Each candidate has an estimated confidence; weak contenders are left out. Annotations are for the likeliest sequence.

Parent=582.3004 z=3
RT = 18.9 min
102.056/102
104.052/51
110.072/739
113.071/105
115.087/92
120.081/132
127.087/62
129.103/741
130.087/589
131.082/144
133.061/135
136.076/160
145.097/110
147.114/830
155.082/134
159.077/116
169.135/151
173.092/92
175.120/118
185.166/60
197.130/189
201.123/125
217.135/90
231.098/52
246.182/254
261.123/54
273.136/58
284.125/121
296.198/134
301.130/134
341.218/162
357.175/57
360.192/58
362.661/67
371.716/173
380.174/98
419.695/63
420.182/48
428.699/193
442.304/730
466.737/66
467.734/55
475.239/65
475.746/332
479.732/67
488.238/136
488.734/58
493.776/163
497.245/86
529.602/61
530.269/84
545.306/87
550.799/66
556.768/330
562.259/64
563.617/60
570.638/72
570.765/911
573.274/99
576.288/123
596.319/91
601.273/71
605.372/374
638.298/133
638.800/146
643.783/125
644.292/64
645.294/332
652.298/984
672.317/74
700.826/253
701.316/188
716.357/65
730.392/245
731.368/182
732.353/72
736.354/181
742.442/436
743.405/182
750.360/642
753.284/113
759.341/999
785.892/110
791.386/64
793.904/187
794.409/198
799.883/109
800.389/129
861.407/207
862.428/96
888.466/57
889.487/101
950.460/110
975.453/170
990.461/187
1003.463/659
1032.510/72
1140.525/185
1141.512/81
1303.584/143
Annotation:
- 110.072: imm(H)
- 120.081: imm(F)
- 129.103: y1-H2O
- 130.087: y1-NH3
- 131.082: a2
- 136.076: imm(Y)
- 147.114: y1
- 159.077: b2
- 169.135: internal PV-CO
- 197.130: internal PV
- 246.182: y2
- 261.123: internal YP
- 273.136: internal HY-CO
- 296.198: internal PVV
- 301.130: internal HY
- 360.192: internal YPV
- 371.716: y6^2+
- 380.174: b7^2+
- 419.695: b8-H2O^2+
- 420.182: b8-NH3^2+
- 428.699: b8^2+
- 442.304: y4
- 493.776: y8^2+
- 530.269: b5
- 550.799: y9^2+
- 562.259: b10-NH3^2+
- 570.765: b10^2+
- 576.288: prec-H2O^3+
- 605.372: y5
- 643.783: b11-NH3^2+
- 645.294: b6
- 652.298: b11^2+
- 700.826: b12^2+
- 750.360: b13^2+
- 759.341: b7
- 791.386: b14-NH3^2+
- 793.904: y13^2+
- 794.409: y13^2+ iso1
- 799.883: b14^2+
- 800.389: b14^2+ iso1
- 889.487: y7
- 1003.463: b9
- 1140.525: b10
- 1303.584: b11
Match: GTTNRDNPFHYPVVK [0.99]
Formula: C78H117N23O23
Monoisotopic mass: 1743.8693 Da
Mass error: +5.8 ppm
Bond coverage: 11 of 14
From protein: ATP-dependent 6-phosphofructokinase (pfkA, A0A1M6DFJ2)
Neutral mass: 1743.879 Da
Specificity: one end was not made by the enzyme

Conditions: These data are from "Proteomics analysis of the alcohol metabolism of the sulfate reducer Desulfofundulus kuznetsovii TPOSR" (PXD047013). Sample organism: Desulfofundulus sp. TPOSR. The sample: strain: TPOSR (DSM 110707); genome: GCF_011393055.1; material: cells; treatment: methanol (20 mM) as electron donor; time: mid-exponential phase. Protein cleavage by trypsin. Acquired on Orbitrap Exploris 480 with HCD.